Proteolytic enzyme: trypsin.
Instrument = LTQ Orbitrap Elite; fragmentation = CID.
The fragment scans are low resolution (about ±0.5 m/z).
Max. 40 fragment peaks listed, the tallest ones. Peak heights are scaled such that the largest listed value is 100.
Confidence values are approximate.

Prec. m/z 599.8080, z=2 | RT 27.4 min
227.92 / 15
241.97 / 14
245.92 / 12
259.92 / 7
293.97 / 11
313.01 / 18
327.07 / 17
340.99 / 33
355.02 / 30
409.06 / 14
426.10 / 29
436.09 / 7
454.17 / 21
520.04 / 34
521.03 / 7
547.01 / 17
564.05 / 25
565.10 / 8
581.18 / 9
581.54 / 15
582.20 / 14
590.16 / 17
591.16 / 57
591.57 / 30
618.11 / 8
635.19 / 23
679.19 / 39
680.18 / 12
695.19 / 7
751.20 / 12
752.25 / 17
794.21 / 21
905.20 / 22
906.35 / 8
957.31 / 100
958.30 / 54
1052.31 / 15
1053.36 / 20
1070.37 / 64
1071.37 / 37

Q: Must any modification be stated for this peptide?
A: No.

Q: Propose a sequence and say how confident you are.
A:
#1 KIYDDQAAFK | secure, 99%

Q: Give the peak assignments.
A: 241.97: b2+; 293.97: y2+; 436.09: y4+; 520.04: b4+; 521.03: b4+ isotope; 564.05: y5+; 565.10: y5+ isotope; 618.11: b5-NH3+; 635.19: b5+; 679.19: y6+; 680.18: y6+ isotope; 794.21: y7+; 905.20: b8+; 906.35: b8+ isotope; 957.31: y8+; 958.30: y8+ isotope; 1052.31: b9+; 1053.36: y9-NH3+; 1070.37: y9+; 1071.37: y9+ isotope